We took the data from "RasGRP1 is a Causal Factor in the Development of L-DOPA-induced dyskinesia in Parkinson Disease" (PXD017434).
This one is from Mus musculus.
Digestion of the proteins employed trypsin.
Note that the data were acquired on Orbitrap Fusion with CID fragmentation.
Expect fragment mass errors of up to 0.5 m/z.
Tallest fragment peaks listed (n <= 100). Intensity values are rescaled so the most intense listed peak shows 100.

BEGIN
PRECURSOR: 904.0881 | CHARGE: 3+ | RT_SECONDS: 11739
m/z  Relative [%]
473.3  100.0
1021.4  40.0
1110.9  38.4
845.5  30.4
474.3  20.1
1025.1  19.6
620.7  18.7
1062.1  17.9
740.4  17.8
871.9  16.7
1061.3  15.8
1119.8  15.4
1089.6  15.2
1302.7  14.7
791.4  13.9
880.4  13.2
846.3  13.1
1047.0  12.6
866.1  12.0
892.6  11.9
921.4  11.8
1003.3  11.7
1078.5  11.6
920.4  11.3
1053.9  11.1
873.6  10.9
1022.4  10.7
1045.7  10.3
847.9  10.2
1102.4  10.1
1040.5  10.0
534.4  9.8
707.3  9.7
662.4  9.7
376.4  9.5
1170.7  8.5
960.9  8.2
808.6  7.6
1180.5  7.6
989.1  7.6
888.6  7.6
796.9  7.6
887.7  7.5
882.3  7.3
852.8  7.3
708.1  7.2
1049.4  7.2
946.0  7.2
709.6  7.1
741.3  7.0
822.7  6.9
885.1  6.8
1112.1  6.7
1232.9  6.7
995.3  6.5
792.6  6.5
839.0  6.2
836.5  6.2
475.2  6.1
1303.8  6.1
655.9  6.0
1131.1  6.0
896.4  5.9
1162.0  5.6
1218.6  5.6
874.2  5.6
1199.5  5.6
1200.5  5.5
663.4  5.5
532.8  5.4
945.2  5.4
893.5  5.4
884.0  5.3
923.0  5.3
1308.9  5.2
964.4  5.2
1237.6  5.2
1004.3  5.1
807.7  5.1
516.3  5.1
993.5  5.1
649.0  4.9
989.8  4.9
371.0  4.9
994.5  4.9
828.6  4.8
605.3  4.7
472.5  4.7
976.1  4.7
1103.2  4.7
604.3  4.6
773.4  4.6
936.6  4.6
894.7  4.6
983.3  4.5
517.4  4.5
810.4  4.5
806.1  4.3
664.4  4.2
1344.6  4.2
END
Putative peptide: (ac)-SLQYGAEETPLAGSY(ph)GAADSFPK(tmt) (45%); alternatively (ac)-SLQYGAEETPLAGS(ph)YGAADSFPK(tmt) (40%); alternatively (ac)-SLQYGAEET(ph)PLAGSYGAADSFPK(tmt) (5%)
Species: Mus musculus
Peak identities for the leading candidate:
376.4: y1 +K(tmt)
473.3: y2 +P
620.7: y3 +F
707.3: y4 +S
740.4: y12++
796.9: y13++ +L
960.9: y16++ +ETP
1025.1: y17++ +E
1170.7: y20++ +YGA
534.4: b4
662.4: b6 +GA
791.4: b7 +E
920.4: b8 +E
1302.7: b12
1119.8: b21++
516.3: b4-H2O
773.4: b7-H2O
1110.9: b21-H2O++
845.5: y14++ or b15++
1021.4: b9 or y8
474.3: y2 13C
663.4: b6 13C
792.6: b7 13C
1303.8: b12 13C